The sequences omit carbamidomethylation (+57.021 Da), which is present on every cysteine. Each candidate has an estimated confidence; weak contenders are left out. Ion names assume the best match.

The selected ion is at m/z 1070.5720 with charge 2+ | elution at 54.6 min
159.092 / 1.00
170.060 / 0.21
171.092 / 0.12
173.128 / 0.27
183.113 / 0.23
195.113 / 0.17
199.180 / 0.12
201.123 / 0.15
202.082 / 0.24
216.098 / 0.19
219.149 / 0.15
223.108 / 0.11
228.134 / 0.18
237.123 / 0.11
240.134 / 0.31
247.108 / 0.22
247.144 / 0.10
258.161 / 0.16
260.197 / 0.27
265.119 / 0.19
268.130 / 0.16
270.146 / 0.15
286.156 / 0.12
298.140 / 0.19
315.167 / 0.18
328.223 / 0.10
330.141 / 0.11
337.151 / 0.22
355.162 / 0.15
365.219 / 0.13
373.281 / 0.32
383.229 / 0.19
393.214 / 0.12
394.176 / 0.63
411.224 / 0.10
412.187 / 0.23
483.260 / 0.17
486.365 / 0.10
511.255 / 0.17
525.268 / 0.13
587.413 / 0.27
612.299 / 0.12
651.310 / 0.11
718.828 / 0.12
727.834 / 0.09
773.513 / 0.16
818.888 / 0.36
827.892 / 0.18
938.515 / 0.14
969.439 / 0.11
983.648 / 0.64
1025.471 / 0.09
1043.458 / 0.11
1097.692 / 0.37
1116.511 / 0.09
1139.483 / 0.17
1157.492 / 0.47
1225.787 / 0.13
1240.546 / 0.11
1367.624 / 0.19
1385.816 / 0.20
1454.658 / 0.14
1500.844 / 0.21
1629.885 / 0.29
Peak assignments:
- 260.197: y(2)
- 373.281: y(3)
- 486.365: y(4)
- 587.413: y(5)
- 773.513: y(7)
- 983.648: y(9)
- 1097.692: y(10)
- 1225.787: y(11)
- 1385.816: y(12)
- 1500.844: y(13)
- 1629.885: y(14)
- 938.515: y(16)^2
- 265.119: b(2)
- 412.187: b(3)
- 511.255: b(4)
- 1043.458: b(8)
- 1157.492: b(9)
- 1367.624: b(11)
- 1454.658: b(12)
- 727.834: b(12)^2
- 827.892: b(14)^2
- 247.108: b(2)-H2O
- 394.176: b(3)-H2O
- 1139.483: b(9)-H2O
- 718.828: b(12)-H2O^2
- 818.888: b(14)-H2O^2
- 237.123: a(2)
- 483.260: a(4)
- 173.128: internal-LS-CO
- 183.113: internal-LS-H2O
- 201.123: internal-LS
- 219.149: internal-FV-CO
- 247.144: internal-FV
- 328.223: internal-TIL
Assignment: YTFVEDCKNPLSVTILIK
Certainty: 0.99
Molecular formula: C98H158N22O29S; Precursor error: +0.4 ppm; Matched intensity: 59%; Backbone bonds with an ion: 14 of 17; Source protein: Chaperonin containing TCP1 subunit 6 (CCT6, Q9VXQ5); Neutral mass: 2139.129 Da

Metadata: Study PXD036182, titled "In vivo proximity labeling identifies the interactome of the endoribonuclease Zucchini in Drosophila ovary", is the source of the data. Species sampled: Drosophila melanogaster. Ovaries lysed in SDS, acetone precipitated, urea denatured, reduced, alkylated, trypsin digested; biotinylated peptides enriched on streptavidin beads and eluted with acetonitrile/TFA; label-free LC-MS/MS on Orbitrap Eclipse. Proteins were subjected to digestion with trypsin. Spectra were recorded on Orbitrap Eclipse using HCD fragmentation.